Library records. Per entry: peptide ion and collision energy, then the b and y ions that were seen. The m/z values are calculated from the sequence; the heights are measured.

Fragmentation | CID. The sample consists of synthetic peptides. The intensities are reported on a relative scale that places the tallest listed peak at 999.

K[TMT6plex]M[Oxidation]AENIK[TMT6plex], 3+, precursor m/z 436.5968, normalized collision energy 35
245.184,30 y2(2+)
253.154,70 b2(2+)
288.672,150 b3(2+)
302.205,90 y3(2+)
353.194,609 b4(2+)
366.726,80 y4(2+)
376.276,999 y1
402.245,150 y5(2+)
410.215,300 b5(2+)
466.757,779 b6(2+)
475.763,30 y6(2+)
489.360,240 y2
505.301,230 b2
576.338,250 b3
603.403,410 y3
705.380,70 b4
732.445,10 y4
803.482,10 y5

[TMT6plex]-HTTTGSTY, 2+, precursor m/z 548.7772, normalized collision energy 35
182.081,137 y1
283.129,353 y2
335.690,39 b4(2+)
364.200,294 b5(2+)
367.229,98 b1
370.161,59 y3
407.716,274 b6(2+)
427.182,294 y4
458.240,999 b7(2+)
468.277,176 b2
528.230,333 y5
569.324,274 b3
629.278,78 y6
670.372,235 b4
727.394,411 b5
730.325,59 y7
814.426,607 b6
915.473,118 b7

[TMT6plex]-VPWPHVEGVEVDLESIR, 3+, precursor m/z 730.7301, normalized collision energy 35
329.239,160 b1
375.235,70 y3
423.745,999 b5(2+)
426.291,30 b2
473.279,230 b6(2+)
504.278,50 y4
537.800,330 b7(2+)
566.311,589 b8(2+)
612.371,719 b3
615.845,180 b9(2+)
617.362,370 y5
672.854,20 y12(2+)
680.367,450 b10(2+)
709.423,80 b4
741.383,20 y13(2+)
787.414,410 b12(2+)
789.910,180 y14(2+)
831.457,250 y7
843.956,60 b13(2+)
846.482,140 b5
908.478,120 b14(2+)
931.476,130 y16(2+)
945.551,40 b6
951.994,30 b15(2+)
960.500,440 y8
1008.536,10 b16(2+)
1059.568,120 y9
1074.593,10 b7
1116.589,430 y10
1245.632,470 y11
1344.701,200 y12
1481.759,30 y13

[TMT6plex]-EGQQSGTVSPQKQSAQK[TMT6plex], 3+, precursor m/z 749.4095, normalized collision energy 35
359.213,49 b1
376.276,219 y1
459.782,171 y6(2+)
504.334,73 y2
523.811,49 y7(2+)
544.293,97 b3
572.338,292 y8(2+)
575.371,73 y3
615.854,122 y9(2+)
662.403,219 y4
665.388,49 y10(2+)
672.351,146 b4
715.912,97 y11(2+)
728.883,999 b12(2+)
759.383,49 b5
787.939,49 y13(2+)
790.462,122 y5
792.913,97 b13(2+)
816.405,73 b6
836.429,24 b14(2+)
851.968,24 y14(2+)
917.453,146 b7
918.557,122 y6
935.976,24 b16(2+)
944.508,97 y16(2+)
1016.521,195 b8
1046.616,146 y7
1103.553,268 b9
1143.668,195 y8
1230.700,97 y9
1328.664,49 b11
1329.769,49 y10

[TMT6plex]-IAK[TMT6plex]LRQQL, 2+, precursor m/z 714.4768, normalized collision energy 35
343.254,220 b1
388.219,10 y3
414.291,80 b2
442.820,20 b4(2+)
507.835,30 y6(2+)
520.871,549 b5(2+)
543.353,370 y7(2+)
544.320,150 y4
584.900,230 b6(2+)
648.929,999 b7(2+)
771.549,170 b3
884.633,110 b4
1014.662,130 y6
1040.734,40 b5
1085.699,559 y7
1168.793,10 b6